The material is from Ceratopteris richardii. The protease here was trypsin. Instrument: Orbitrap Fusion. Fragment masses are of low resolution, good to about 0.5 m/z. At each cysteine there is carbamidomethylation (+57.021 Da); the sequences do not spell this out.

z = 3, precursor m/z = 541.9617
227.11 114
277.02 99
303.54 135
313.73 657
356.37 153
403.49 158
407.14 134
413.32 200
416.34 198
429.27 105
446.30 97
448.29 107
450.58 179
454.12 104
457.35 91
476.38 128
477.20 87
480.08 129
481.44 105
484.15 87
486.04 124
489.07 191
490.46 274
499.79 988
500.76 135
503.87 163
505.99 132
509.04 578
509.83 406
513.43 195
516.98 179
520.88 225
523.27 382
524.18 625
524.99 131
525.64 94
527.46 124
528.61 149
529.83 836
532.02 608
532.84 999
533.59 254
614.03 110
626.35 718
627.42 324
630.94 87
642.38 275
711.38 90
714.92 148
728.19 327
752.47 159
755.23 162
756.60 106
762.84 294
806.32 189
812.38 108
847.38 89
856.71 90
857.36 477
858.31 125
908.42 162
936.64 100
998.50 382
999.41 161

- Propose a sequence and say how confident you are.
    VPGKDDVTGEPLIQR: 0.99

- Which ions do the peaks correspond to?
  313.73 (y5++) | 356.37 (b7++) | 407.14 (y7++ or b8++) | 416.34 (y3) | 457.35 (y8++) | 499.79 (b10++) | 509.04 (y14+++) | 626.35 (y5) | 627.42 (y5 M+1) | 711.38 (b7) | 762.84 (y14++) | 812.38 (b8 or y7) | 998.50 (b10) | 999.41 (b10 M+1)